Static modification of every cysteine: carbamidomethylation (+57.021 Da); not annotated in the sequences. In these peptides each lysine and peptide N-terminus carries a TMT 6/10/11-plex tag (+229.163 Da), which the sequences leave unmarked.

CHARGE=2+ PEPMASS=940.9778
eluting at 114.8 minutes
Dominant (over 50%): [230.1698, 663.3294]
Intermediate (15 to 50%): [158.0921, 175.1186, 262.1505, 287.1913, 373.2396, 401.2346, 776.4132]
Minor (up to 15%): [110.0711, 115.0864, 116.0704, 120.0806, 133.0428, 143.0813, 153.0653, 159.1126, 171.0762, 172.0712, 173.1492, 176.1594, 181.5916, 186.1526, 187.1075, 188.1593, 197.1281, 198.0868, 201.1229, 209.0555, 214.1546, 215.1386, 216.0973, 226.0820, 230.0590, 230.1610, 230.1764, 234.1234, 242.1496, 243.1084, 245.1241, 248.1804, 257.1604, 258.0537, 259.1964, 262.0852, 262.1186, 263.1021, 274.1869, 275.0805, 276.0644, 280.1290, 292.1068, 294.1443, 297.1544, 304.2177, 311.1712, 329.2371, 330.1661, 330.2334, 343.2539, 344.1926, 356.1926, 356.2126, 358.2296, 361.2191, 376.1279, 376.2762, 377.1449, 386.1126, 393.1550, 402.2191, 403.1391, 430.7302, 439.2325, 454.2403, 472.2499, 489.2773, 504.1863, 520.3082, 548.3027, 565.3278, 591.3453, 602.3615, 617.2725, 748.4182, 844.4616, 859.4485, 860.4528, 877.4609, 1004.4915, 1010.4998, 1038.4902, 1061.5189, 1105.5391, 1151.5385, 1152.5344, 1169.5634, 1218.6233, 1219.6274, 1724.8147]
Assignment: GNFDITCNQLQSVR (almost certain)
Modifications: only the fixed ones
Calculated monoisotopic mass: 1879.9413 Da
Matched intensity: 69%
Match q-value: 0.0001
Observed mass: 1879.941 Da
Stretches of unproven order: none
Labelled peaks: immonium F 120.0806, immonium C(cam) 133.0428, y1-NH3 158.0921, internal-SV-CO 159.1126, y1 175.1186, internal-SV 187.1075, internal-IT-H2O 197.1281, internal-QS-H2O 198.0868, internal-QL-CO 214.1546, internal-IT 215.1386, internal-QS 216.0973, whole tag 230.1698, internal-NF-CO 234.1234, internal-QL 242.1496, internal-NQ 243.1084, y2-NH3 257.1604, a1 259.1964, internal-TC 262.0852, internal-NF 262.1186, internal-FD 263.1021, y2 274.1869, internal-CN 275.0805, b1 287.1913, internal-DIT 330.1661, y3-NH3 344.1926, internal-NQL 356.1926, y3 361.2191, a2 373.2396, internal-TCN 376.1279, internal-NFD 377.1449, b2 401.2346, internal-CNQ 403.1391, y4-NH3 472.2499, y4 489.2773, internal-TCNQ 504.1863, a3 520.3082, b3 548.3027, y5 602.3615, b4 663.3294, a5 748.4182, b5 776.4132, y7 844.4616, b6-H2O 859.4485, b6 877.4609, y8 1004.4915, y9 1105.5391, b8 1151.5385, y10 1218.6233, y10 13C 1219.6274

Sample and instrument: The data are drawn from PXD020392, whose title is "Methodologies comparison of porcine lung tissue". Origin (species): Sus scrofa domesticus. Experimental condition: material: lung tissue; tmt mix: control and hydrogen sulfide inhalation lung samples; fraction: fraction 4. Digestion protease: trypsin. Tandem mass spectra were obtained on Orbitrap Fusion Lumos by means of HCD fragmentation.